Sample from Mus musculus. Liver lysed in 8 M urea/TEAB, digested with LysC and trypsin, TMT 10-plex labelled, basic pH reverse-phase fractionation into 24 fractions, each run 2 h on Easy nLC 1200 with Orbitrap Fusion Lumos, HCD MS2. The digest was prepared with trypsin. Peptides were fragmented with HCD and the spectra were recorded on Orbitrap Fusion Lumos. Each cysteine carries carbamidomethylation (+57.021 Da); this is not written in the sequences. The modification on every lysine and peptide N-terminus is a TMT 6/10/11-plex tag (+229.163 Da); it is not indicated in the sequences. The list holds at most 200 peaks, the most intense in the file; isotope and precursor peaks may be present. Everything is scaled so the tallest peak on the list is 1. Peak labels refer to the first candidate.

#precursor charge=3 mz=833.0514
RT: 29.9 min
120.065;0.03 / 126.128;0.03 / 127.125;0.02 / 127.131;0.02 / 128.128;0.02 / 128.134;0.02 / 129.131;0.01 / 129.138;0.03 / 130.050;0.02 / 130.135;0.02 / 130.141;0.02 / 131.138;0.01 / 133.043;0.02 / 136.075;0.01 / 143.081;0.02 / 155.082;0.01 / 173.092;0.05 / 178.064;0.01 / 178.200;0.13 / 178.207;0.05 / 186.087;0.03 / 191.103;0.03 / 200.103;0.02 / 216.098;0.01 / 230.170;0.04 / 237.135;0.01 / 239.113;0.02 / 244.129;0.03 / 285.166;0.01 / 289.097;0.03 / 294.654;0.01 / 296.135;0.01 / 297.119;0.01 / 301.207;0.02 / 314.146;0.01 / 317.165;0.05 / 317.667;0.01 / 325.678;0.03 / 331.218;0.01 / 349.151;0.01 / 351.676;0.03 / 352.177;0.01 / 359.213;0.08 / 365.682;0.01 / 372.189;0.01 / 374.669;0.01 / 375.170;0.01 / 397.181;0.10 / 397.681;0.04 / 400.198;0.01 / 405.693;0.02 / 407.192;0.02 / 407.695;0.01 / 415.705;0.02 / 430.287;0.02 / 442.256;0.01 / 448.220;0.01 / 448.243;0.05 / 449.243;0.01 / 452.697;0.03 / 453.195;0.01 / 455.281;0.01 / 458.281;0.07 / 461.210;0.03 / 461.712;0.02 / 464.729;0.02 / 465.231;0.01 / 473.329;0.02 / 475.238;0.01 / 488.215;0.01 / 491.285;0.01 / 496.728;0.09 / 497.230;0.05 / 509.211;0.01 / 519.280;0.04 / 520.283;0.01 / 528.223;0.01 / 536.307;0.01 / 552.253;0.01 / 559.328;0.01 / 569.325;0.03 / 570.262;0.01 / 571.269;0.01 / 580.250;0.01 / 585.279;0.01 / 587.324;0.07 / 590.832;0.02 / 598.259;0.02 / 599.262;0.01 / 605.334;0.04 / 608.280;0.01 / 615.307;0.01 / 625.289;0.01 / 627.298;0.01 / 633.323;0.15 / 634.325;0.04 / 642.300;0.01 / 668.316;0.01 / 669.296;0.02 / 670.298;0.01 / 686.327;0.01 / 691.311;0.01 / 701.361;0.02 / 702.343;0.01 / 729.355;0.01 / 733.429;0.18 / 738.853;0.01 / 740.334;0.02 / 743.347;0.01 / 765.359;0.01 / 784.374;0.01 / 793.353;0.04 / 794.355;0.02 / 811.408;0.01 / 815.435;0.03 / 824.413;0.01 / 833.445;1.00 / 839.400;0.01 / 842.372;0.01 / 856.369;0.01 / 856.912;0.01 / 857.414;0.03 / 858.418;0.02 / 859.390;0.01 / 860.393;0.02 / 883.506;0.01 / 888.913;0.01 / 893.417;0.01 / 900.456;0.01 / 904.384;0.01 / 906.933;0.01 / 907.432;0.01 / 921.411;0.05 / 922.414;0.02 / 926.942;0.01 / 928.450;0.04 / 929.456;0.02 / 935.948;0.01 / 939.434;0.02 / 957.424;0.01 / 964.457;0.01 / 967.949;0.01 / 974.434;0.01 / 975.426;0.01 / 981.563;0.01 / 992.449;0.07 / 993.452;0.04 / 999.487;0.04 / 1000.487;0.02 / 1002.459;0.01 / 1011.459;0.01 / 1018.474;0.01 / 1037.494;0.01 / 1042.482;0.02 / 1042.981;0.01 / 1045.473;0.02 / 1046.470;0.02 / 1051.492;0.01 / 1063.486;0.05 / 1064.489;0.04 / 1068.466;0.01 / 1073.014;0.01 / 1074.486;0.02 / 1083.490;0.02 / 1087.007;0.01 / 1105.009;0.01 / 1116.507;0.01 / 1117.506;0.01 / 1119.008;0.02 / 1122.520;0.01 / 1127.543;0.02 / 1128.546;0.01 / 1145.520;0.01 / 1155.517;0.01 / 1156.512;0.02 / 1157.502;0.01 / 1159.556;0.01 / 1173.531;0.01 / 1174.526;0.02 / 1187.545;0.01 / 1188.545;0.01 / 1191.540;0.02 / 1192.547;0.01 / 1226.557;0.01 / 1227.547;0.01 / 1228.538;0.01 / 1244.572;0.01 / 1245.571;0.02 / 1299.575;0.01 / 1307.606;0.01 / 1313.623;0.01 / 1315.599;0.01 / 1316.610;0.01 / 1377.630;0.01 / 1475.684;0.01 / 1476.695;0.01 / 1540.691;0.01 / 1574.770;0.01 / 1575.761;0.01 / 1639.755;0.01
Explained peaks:
y1 120.07
y2 191.10
y10 859.39
y13^2 625.29
b1 301.21
b2 448.24
b3 519.28
b4 633.32
b5 793.35
b6 921.41
b7 992.45
b8 1063.49
b9 1191.54
y2-H2O 173.09
y3-H2O 244.13
y5-H2O 372.19
b3-CH4SO 455.28
b4-CH4SO 569.33
b4-H2O 615.31
b5-CH4SO 729.36
b6-CH4SO 857.41
b6-NH3 904.38
b7-CH4SO 928.45
b7-H2O 974.43
b7-NH3 975.43
b8-CH4SO 999.49
b8-H2O 1045.47
b9-CH4SO 1127.54
b9-H2O 1173.53
b9-NH3 1174.53
b12-CH4SO 1475.68
b21-NH3^2 1145.52
a3 491.29
a5 765.36
a6 893.42
a7 964.46
GAA internal 200.10
SGA internal 216.10
HTG internal 296.14
QGQ internal 314.15
GQY internal 349.15
YVH internal 400.20
GQYV internal 448.22
Imm-C(cam) 133.04
Imm-Y 136.08
whole tag 230.17
reporter 126.13
reporter 127.13
reporter 127.13
reporter 128.13
reporter 128.13
reporter 129.13
reporter 129.14
reporter 130.14
reporter 130.14
reporter 131.14
b2 isotope 449.24
b3 isotope 520.28
b4 isotope 634.33
b5 isotope 794.36
b6-CH4SO isotope 858.42
b6 isotope 922.41
b7-CH4SO isotope 929.46
b7 isotope 993.45
b8-CH4SO isotope 1000.49
b8-H2O isotope 1046.47
b8 isotope 1064.49
b9-CH4SO isotope 1128.55
b9 isotope 1192.55
b12-CH4SO isotope 1476.70
Likeliest peptide: AM[Oxidation]ANCQAAQGQYVHTGSSGAAAT
How sure: 99%
Modifications: oxidation on M2
Elemental formula: C98[13C]4H162N31[15N]O37S2
Theoretical neutral mass: 2496.1325 Da
Matched intensity: 31%
Backbone bonds with an ion: 13 of 22
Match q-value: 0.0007
Protein match: Fructose-bisphosphate aldolase B (Aldob, Q91Y97)
Residues: 332-354
Order not shown by the fragments: Q11-V13, H14-A21